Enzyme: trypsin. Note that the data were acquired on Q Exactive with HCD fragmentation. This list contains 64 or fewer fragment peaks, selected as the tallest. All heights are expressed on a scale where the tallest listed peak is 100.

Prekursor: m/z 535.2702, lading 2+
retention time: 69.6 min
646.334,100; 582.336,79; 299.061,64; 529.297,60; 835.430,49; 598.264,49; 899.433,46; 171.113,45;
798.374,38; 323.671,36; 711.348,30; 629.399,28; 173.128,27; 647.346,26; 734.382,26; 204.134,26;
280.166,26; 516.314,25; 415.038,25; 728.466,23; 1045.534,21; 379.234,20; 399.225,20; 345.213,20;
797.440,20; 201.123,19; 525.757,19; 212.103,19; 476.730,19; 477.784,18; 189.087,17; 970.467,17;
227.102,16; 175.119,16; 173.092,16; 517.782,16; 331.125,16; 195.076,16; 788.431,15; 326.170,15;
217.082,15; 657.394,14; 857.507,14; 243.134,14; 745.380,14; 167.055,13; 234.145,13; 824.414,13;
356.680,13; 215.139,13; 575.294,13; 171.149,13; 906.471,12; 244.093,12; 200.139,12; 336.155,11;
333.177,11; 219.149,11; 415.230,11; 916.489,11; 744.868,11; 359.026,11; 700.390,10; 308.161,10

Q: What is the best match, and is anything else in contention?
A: VATSIEM[Oxidation]FR 0.99

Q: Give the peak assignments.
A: 171.113 is b2, 175.119 is y1, 476.730 is y8-H2O 2+, 598.264 is y4, 711.348 is y5, 734.382 is y6-CH4SO, 798.374 is y6, 835.430 is y7-CH4SO, 899.433 is y7, 906.471 is y8-CH4SO, 970.467 is y8

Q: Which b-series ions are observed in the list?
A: b2.

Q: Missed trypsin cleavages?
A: There are none.